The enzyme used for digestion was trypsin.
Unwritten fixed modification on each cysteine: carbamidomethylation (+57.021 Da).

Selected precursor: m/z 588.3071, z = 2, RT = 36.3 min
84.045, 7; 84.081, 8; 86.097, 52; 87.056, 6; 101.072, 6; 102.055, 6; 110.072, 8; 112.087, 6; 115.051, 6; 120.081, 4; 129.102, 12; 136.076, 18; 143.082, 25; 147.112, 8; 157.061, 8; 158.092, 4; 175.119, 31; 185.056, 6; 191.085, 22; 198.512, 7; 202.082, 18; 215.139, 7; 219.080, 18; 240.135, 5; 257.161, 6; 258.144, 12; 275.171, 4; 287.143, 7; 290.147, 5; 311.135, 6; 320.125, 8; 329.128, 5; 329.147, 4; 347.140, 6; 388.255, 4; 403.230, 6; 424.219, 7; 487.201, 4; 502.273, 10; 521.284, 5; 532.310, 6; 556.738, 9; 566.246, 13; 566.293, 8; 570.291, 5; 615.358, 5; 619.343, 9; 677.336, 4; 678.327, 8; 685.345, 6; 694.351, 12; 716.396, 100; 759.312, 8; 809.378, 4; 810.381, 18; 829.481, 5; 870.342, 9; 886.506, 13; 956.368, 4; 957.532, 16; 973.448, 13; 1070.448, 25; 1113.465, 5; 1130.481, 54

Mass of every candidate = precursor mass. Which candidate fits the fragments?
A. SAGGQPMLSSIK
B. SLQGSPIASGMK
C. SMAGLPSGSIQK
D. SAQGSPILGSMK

Result: C, SMAGLPSGSIQK. Number of matched b and y ions: 1 for A, 3 for B, 11 for C and 1 for D.

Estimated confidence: 0.99
What each peak is:
84.05,imm Q-NH3
84.08,imm K-NH3
86.10,imm L/I
101.07,imm Q
129.10,y1-H2O
147.11,y1
191.09,a2
219.08,b2
257.16,y2-H2O
258.14,y2-NH3
275.17,y2
329.13,b4-H2O
329.15,internal-PSGS
347.14,b4
388.26,y3
532.31,y5
570.29,internal-PSGSIQ
619.34,y6
716.40,y7
829.48,y8
886.51,y9
957.53,y10